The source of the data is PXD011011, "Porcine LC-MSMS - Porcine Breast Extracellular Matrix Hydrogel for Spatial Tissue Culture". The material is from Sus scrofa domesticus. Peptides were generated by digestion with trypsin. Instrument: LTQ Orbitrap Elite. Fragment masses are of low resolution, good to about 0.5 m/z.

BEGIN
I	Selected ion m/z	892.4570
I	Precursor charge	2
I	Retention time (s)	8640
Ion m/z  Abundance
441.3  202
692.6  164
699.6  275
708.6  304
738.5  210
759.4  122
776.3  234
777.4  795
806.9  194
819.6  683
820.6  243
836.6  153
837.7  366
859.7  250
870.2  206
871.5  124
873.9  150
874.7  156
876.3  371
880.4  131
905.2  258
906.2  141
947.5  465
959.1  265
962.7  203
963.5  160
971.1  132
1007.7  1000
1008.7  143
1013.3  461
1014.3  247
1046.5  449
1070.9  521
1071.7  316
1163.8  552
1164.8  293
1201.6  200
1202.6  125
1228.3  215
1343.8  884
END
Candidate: QNVVPTVVAVGSDVDADV 90%
Mods: none | Molecular formula: C76H126N20O29 | Theoretical neutral mass: 1782.9000 Da | Mass error: -0.3 ppm | Backbone bonds with an ion: 5 of 17 | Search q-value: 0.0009 | Measured neutral mass: 1782.899 Da | Cleavage: one end was not made by the enzyme | Order taken from the database: Q1-V4, P5-V7, G11-V18
Fragment annotation: b4 = 441.3; b7 = 738.5; y8-H2O = 759.4; y8 = 777.4; b8-H2O = 819.6; b8 = 837.7; y9 = 876.3; y10 = 947.5; b10 = 1007.7; b10 iso1 = 1008.7; y11 = 1046.5; y14 = 1343.8